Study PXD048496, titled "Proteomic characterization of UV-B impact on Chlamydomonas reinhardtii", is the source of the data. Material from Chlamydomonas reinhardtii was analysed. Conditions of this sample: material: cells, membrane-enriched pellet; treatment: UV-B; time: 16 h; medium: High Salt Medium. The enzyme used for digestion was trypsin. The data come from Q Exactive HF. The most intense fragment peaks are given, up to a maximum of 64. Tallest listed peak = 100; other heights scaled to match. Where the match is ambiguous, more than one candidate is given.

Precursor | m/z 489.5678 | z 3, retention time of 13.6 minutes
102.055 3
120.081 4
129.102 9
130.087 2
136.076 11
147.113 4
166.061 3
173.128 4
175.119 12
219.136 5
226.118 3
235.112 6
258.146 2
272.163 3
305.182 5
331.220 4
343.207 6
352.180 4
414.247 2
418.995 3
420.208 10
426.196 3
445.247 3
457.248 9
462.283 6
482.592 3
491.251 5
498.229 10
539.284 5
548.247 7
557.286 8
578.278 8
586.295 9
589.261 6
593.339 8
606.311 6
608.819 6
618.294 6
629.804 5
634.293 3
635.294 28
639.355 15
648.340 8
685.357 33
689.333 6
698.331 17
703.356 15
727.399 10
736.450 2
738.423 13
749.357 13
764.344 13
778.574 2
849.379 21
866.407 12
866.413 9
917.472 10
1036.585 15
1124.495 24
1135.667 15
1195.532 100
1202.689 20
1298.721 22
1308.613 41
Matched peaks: y1 +R = 175.119, y2 +R = 331.220, y5 +ENE = 703.356, y5²⁺ = 352.180, y6 +Y = 866.413, y7²⁺ +E = 498.229, y8 +E = 1124.495, y9 +A = 1195.532, y10 +L = 1308.613, y11²⁺ +S = 698.331, b3 +ASL = 272.163, b7 = 764.344, y4-NH3 = 557.286, y6-NH3 = 849.379, y9-H2O²⁺ = 589.261, y11-H2O²⁺ = 689.333, imm(E) = 102.055, imm(Y) = 136.076
Call: ASLAEEYENERR
Reliability: 99%
Mods: none
Molecular formula: C60H95N19O24
Error: +1.2 ppm
Bond coverage: 9 of 11
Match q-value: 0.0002
Protein match: SAM domain-containing protein (CHLRE_16g687182v5, A0A2K3CW56)
Order not fixed by the main ion series: E8-E10